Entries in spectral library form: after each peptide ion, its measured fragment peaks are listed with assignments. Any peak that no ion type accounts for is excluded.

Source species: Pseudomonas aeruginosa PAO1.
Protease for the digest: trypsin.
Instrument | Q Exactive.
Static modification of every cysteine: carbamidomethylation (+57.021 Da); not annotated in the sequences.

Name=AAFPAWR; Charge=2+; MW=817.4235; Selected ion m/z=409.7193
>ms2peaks
158.092: 0.025 = y1-NH3; 159.092: 0.100 = imm(W); 169.098: 0.097 = internal PA; 175.119: 0.330 = y1; 217.133: 0.031 = internal FP-CO
245.129: 0.026 = internal FP; 265.147: 0.392 = y4 2+; 344.169: 0.116 = y2-NH3; 361.197: 0.143 = y2; 432.234: 0.271 = y3
512.260: 0.117 = y4-NH3; 529.287: 1.000 = y4; 676.355: 0.180 = y5
//
Confidence: secure, 99%

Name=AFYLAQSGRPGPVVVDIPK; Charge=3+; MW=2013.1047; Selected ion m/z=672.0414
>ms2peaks
191.117: 0.484 = a2; 219.112: 0.400 = b2; 226.154: 0.155 = y2-H2O; 244.165: 1.000 = y2; 348.190: 0.047 = internal YLA
357.248: 0.139 = y3; 382.174: 0.276 = b3; 495.259: 0.042 = b4; 617.367: 0.059 = y12 2+; 660.882: 0.092 = y13 2+
661.385: 0.100 = y13 2+ isotope; 716.402: 0.061 = y14-NH3 2+; 724.912: 0.144 = y14 2+; 760.431: 0.289 = y15 2+; 816.968: 0.142 = y16 2+
817.475: 0.155 = y16 2+ isotope; 898.507: 0.094 = y17 2+; 899.006: 0.123 = y17 2+ isotope; 1020.608: 0.056 = y10
//
Confidence: secure, 99%

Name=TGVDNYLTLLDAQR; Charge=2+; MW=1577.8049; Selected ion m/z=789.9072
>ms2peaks
159.076: 0.104 = b2; 175.118: 0.380 = y1; 215.139: 0.093 = internal LT; 303.176: 0.138 = y2; 373.167: 0.106 = b4
374.214: 0.504 = y3; 470.185: 0.151 = b5-NH3; 489.238: 0.119 = y4; 602.323: 0.392 = y5; 715.406: 0.368 = y6
816.458: 0.916 = y7; 929.541: 1.000 = y8; 1092.602: 0.188 = y9; 1206.649: 0.155 = y10; 1321.672: 0.364 = y11
//
Confidence: secure, 99%

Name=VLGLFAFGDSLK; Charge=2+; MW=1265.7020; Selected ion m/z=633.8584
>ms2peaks
171.112: 0.087 = internal LG; 173.128: 0.034 = internal SL-CO; 185.164: 1.000 = a2; 191.118: 0.068 = internal FA-CO; 201.124: 0.033 = internal SL
213.159: 0.550 = b2; 219.112: 0.088 = internal FA; 260.085: 0.028 = internal GDS; 260.197: 0.080 = y2; 270.180: 0.745 = b3
284.196: 0.082 = internal LGL; 318.180: 0.169 = internal GLF; 320.123: 0.044 = internal FGD; 347.227: 0.252 = y3; 355.269: 0.162 = a4
383.267: 0.028 = b4; 389.218: 0.088 = internal GLFA; 391.162: 0.041 = internal AFGD; 407.155: 0.045 = internal FGDS; 431.267: 0.025 = internal LGLF
462.254: 0.043 = y4; 519.276: 0.287 = y5; 666.344: 0.408 = y6; 737.380: 0.469 = y7; 884.450: 0.657 = y8
997.533: 0.089 = y9; 1036.551: 0.030 = y10-H2O; 1054.552: 0.719 = y10; 1167.639: 0.100 = y11
//
Confidence: secure, 99%